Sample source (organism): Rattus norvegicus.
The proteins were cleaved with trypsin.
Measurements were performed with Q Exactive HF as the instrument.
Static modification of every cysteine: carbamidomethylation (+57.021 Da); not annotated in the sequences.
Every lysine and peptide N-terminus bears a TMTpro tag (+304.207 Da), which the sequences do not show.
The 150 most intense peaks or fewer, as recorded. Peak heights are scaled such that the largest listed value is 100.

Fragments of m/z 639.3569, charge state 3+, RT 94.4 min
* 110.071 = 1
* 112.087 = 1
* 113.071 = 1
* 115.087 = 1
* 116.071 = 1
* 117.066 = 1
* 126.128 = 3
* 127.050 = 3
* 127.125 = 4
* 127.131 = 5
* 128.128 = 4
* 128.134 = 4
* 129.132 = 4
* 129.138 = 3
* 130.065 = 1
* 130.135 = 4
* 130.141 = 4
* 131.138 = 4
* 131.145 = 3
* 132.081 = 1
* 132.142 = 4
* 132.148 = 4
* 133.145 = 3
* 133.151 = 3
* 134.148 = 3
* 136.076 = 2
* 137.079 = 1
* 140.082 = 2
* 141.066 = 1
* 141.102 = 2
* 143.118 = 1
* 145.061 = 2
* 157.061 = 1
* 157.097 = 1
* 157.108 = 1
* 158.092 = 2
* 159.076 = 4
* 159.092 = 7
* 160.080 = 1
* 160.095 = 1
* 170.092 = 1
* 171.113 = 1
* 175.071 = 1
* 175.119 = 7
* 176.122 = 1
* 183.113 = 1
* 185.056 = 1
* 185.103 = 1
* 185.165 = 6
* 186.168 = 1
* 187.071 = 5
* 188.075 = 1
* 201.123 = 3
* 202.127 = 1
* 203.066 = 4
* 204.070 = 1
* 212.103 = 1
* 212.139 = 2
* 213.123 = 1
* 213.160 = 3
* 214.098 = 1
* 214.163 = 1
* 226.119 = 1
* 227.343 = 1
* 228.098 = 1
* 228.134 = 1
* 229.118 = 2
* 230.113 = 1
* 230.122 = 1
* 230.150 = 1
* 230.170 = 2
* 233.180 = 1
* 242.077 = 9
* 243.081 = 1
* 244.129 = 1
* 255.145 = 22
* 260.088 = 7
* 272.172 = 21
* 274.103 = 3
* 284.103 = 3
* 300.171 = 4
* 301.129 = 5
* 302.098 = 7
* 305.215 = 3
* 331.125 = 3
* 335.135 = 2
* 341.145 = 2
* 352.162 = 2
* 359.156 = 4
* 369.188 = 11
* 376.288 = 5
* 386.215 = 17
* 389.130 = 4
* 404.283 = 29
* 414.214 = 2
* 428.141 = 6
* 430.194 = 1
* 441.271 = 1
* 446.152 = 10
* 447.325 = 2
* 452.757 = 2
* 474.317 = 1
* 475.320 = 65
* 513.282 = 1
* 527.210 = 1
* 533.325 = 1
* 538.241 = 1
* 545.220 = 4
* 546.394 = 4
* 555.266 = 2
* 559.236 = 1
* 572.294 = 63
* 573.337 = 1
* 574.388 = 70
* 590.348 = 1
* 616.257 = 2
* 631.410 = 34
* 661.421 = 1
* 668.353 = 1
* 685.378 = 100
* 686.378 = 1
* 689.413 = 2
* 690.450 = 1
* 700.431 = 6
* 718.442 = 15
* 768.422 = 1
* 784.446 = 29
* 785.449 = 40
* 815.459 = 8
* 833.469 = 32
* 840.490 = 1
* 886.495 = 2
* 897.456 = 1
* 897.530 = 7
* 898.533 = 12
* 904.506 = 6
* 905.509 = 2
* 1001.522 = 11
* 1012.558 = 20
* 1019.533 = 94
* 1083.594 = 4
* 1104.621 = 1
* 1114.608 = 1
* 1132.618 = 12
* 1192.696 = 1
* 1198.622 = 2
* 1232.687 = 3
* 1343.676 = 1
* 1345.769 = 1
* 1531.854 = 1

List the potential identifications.
VAVGSDADLVIWNPR - near certain, 99%

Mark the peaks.
112.087,imm. R-17
117.066,int GS-28
126.128,tag reporter
127.050,int GS-18
127.125,tag reporter
127.131,tag reporter
128.128,tag reporter
128.134,tag reporter
129.132,tag reporter
129.138,tag reporter
130.135,tag reporter
130.141,tag reporter
131.138,tag reporter
131.145,tag reporter
132.142,tag reporter
132.148,tag reporter
133.145,tag reporter
133.151,tag reporter
134.148,tag reporter
143.118,int AV-28
145.061,int GS
157.097,int VG
157.108,y1-18
158.092,y1-17
159.076,int DA-28
159.092,imm. W
160.080,int DA-28 13C
160.095,imm. W 13C
171.113,int AV
175.071,int SD-28
175.119,y1
176.122,y1 13C
185.056,int SD-18
185.165,int LV-28
186.168,int LV-28 13C
187.071,int DA
188.075,int DA 13C
201.123,int DL-28
202.127,int DL-28 13C
203.066,int SD
204.070,int SD 13C
212.103,int NP
213.160,int LV
214.163,int LV 13C
226.119,int VGS-18
228.134,int AVG
229.118,int DL
230.122,int DL 13C
242.077,int GSD-18
243.081,int GSD-18 13C
244.129,int VGS
255.145,y2-17
260.088,int GSD
272.172,y2
274.103,int SDA
300.171,int IW
301.129,int WN
302.098,int DAD
305.215,intact tag
331.125,int GSDA
359.156,int VGSD
369.188,y3-17
376.288,a1
386.215,y3
389.130,int SDAD
404.283,b1
414.214,int IWN
441.271,int DLVI
447.325,a2
475.320,b2
513.282,int VIWN
546.394,a3
555.266,y4-17
572.294,y4
574.388,b3
631.410,b4
668.353,y5-17
685.378,y5
686.378,y5 13C
690.450,a5
700.431,b5-18
718.442,b5
784.446,y6
815.459,b6-18
833.469,b6
886.495,b7-18
897.530,y7
904.506,b7
905.509,b7 13C
1001.522,b8-18
1012.558,y8
1019.533,b8
1083.594,y9
1104.621,a9
1114.608,b9-18
1132.618,b9
1198.622,y10

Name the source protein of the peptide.
Dihydropyrimidinase-related protein 4 (Dpysl4, Q62951), residues 393 to 407.